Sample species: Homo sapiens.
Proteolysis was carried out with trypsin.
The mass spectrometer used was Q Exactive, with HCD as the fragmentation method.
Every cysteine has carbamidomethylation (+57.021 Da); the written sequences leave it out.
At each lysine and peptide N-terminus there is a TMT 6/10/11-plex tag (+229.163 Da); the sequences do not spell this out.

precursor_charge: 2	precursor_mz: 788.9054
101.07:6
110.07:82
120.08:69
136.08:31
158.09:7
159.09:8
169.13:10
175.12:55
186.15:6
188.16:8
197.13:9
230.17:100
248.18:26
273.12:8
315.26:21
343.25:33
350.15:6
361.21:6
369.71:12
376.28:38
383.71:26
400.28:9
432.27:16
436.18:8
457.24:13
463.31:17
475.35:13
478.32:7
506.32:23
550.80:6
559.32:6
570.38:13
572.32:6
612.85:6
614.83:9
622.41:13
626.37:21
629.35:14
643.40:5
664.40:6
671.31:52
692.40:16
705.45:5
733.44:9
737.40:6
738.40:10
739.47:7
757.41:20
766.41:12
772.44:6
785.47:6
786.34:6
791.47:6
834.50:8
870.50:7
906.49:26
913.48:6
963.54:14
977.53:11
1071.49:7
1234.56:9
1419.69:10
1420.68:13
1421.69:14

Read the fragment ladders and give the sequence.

The uncharged mass of the precursor at m/z 788.9054 (2+) is 1575.796 Da.

In the y series, reading runs from the C-terminus and begins at water plus a proton (19.018):
y1 175.12: +156.10 = R
y? 671.31: +496.19 = unidentified residues
y? 786.34: +115.03 = D
y? 1071.49: +285.15 = a gap (could be E + R, or V + W, in either order)
y? 1234.56: +163.07 = Y
Intact peptide (MH+) less the final y ion: 342.24 = L/I with the terminal +229.16

The b ladder begins at 1.007 (a proton) and is read from the N-terminus:
b1 343.25: +342.24 = L/I with the terminal +229.16
b2 506.32: +163.07 = Y
b3 692.40: +186.08 = W
b4 791.47: +99.07 = V
b5 906.49: +115.02 = D
b6 977.53: +71.04 = A

Joining the ladders at b 977.53 and y 175.12: 425.16 = unidentified residues

From these steps alone: LYWVDA{425.16}R. Read L as L or I.

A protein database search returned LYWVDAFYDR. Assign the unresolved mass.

425.16 Da is FYD, whose residues add up to 425.159.
The peptide's calculated mass is 1575.792 Da.

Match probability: 99%
Ion assignments: {"175.12": "y1 +R", "671.31": "y5", "786.34": "y6 +D", "1071.49": "y8 +WV", "1234.56": "y9 +Y", "343.25": "b1 +L", "506.32": "b2 +Y", "692.40": "b3 +W", "791.47": "b4 +V", "906.49": "b5 +D", "977.53": "b6 +A", "158.09": "y1-NH3", "273.12": "y2-NH3", "436.18": "y3-NH3", "315.26": "a1", "478.32": "a2", "664.40": "a3", "120.08": "immonium F", "136.08": "immonium Y", "159.09": "immonium W", "230.17": "cleaved tag"}